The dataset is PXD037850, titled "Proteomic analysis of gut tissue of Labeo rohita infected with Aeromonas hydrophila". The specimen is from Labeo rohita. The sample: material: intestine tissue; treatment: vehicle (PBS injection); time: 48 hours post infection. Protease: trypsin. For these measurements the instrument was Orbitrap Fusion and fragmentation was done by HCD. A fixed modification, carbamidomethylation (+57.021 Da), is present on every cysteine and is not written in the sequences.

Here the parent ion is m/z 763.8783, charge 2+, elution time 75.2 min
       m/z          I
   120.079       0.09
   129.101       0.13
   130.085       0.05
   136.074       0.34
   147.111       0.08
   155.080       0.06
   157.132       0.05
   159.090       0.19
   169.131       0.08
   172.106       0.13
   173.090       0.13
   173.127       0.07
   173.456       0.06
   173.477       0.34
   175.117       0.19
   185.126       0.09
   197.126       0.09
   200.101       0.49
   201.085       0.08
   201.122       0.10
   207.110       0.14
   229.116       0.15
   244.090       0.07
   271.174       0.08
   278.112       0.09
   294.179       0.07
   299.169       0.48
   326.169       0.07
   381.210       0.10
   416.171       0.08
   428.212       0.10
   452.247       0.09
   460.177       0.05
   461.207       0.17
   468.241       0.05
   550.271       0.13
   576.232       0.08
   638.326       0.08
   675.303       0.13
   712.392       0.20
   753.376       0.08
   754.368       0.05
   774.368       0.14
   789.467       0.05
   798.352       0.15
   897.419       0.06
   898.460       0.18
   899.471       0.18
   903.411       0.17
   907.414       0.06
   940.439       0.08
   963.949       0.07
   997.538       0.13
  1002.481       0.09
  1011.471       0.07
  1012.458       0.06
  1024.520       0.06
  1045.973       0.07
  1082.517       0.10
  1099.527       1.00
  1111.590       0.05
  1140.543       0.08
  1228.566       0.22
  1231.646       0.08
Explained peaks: y10 (1099.527); b2 (200.101); b3 (299.169); y11 (1228.566); y1 (175.117); y8 (903.411); y4 (461.207); internal-VE (229.116); y7 (774.368); a2 (172.106); y10(2+) (550.271); y6 (675.303); b4 (428.212); internal-VE-28 (201.122); y10-17 (1082.517); internal-PV (197.126); y9 (1002.481); a3 (271.174); b7 (753.376); y5 (576.232); internal-PV-28 (169.131); internal-VEP (326.169)
Likeliest peptide: (+43.01)-GVVEPVEVVDNGDR
P(correct): 0.85
Not ruled out: none in contention
Calculated monoisotopic mass: 1525.7373 Da | Backbone bonds with an ion: 10 of 13 | Precursor neutral mass: 1525.742 Da | Order not shown by the fragments: G1-V2, N11-D13